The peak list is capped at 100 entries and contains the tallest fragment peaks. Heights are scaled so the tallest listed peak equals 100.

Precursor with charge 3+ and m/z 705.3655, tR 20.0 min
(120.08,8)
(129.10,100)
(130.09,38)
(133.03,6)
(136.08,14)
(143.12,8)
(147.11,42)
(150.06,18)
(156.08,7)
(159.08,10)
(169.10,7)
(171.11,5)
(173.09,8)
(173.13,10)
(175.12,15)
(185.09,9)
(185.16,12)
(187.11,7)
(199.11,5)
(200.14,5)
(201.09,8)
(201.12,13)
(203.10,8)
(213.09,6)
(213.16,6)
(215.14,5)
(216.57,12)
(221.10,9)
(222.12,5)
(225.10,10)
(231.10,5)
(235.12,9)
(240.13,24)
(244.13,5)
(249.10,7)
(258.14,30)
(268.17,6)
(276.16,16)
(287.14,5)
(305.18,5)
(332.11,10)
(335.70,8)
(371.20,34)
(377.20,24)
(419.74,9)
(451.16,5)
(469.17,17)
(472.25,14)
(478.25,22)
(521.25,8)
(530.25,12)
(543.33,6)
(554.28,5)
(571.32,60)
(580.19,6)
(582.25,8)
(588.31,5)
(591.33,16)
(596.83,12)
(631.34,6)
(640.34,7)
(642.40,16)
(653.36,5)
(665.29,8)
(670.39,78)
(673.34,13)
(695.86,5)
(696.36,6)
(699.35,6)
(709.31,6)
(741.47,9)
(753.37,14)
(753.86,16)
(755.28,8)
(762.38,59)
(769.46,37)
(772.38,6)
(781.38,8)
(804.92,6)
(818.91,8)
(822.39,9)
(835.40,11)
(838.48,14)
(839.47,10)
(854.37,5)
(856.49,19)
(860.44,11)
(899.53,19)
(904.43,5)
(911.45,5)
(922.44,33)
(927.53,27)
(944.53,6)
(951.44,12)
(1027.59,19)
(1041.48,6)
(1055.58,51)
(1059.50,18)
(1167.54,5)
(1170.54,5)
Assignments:
147.11 y1 +K
276.16 y2 +E
377.20 y3 +T
478.25 y4 +T
591.33 y5 +I
835.40 y7 +ED
922.44 y8 +S
1059.50 y9 +H
530.25 y9++
772.38 y14++
371.20 b3 +RVD
472.25 b4 +T
571.32 b5 +V
670.39 b6 +V
335.70 b6++
769.46 b7 +V
856.49 b8 +S
927.53 b9 +A
1055.58 b10 +Q
596.83 b11++ +H
640.34 b12++ +S
762.38 b14++ +ED
818.91 b15++ +I
129.10 y1-H2O
130.09 y1-NH3
258.14 y2-H2O
904.43 y8-H2O
1041.48 y9-H2O
521.25 y9-H2O++
1170.54 y10-NH3
120.08 b2-NH3++
653.36 b6-NH3
838.48 b8-H2O
839.47 b8-NH3
419.74 b8-H2O++
588.31 b11-NH3++
631.34 b12-H2O++
695.86 b13-H2O++
696.36 b13-NH3++
753.37 b14-H2O++
753.86 b14-NH3++
860.44 b16-H2O++
911.45 b17-NH3++
543.33 a5
642.40 a6
741.47 a7
899.53 a9
1027.59 a10
159.08 internal SA
169.10 internal VS-H2O
173.13 internal TV-CO
185.09 internal TT-H2O
187.11 internal VS
201.12 internal TV
203.10 internal TT
213.09 internal TE-H2O
215.14 internal IT
225.10 internal HS
231.10 internal TE
287.14 internal SAQ
332.11 internal SED
469.17 internal HSED
Sequence: RVDTVVVSAQHSEDITTEK
Probability correct: 0.99
Modified residues: none; Formula: C88H148N26O34; Calculated monoisotopic mass: 2113.0651 Da; Error: +4.5 ppm; Cleavage: one end was not made by the enzyme

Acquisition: Recorded for this sample: organism: Alternaria alternata; material: resting conidia. For digestion, trypsin was used. Acquisition was done on Q Exactive.